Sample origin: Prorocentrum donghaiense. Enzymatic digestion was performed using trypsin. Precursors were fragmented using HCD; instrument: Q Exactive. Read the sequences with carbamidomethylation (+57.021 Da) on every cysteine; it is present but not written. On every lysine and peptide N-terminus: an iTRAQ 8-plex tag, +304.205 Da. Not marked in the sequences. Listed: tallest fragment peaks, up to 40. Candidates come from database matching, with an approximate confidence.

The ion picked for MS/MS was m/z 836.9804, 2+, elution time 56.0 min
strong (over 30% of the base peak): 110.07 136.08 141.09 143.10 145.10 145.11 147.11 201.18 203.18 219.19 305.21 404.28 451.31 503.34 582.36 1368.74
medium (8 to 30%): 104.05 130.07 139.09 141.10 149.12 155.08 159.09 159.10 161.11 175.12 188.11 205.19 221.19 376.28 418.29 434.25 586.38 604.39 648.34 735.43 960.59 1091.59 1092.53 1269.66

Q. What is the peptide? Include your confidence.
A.
- VVTMLQDMK [firm]

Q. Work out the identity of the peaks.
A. 404.28 is b1 | 451.31 is y1 | 503.34 is b2 | 305.21 is tag ion | 582.36 is y2 | 735.43 is b4 | 376.28 is a1 | 1091.59 is b7 | 586.38 is b3-H2O | 604.39 is b3 | 1269.66 is y8 | 104.05 is immonium M